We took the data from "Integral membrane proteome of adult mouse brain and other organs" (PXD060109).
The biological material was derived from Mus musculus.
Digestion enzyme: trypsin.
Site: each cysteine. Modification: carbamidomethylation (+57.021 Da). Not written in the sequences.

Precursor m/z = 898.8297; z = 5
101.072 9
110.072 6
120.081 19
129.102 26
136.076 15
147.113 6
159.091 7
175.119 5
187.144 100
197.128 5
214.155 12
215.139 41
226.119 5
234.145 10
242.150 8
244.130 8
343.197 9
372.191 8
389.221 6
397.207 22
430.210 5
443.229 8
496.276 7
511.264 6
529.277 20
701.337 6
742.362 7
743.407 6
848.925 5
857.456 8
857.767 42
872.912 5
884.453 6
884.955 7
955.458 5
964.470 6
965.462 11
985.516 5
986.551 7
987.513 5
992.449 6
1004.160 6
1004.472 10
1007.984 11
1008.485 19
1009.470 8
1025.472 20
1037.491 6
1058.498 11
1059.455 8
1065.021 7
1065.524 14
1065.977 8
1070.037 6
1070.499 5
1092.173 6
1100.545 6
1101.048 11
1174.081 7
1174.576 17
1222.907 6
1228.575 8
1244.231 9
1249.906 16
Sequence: TLVDKWPDFNTVVIRPQEEDM[+15.9949]TDDLDHYNNTYLVYSK [probable]
Modifications: oxidation on M21
Formula: C200H297N49O67S
Precursor error: +1.4 ppm
Protein match: Glycine N-acyltransferase-like protein Keg1 (Keg1, Q9DCY0)
Ion assignments: 187.144 [a2] | 215.139 [b2] | 129.102 [y1-H2O] | 397.207 [y3] | 529.277 [int. VDKW] | 1025.472 [y25 3+] | 120.081 [Imm-F] | 1249.906 [y31 3+] | 136.076 [Imm-Y] | 1058.498 [y26 3+] | 234.145 [y2] | 343.197 [int. VDK] | 101.072 [Imm-Q] | 244.130 [int. DK] | 496.276 [y4] | 159.091 [Imm-W] | 1092.173 [y27 3+] | 701.337 [y11 2+] | 992.449 [y24 3+] | 147.113 [y1] | 511.264 [int. RPQE] | 743.407 [b6] | 110.072 [Imm-H] | 430.210 [int. DKW] | 987.513 [y8] | 197.128 [b2-H2O] | 872.912 [y14 2+] | 226.119 [int. PQ]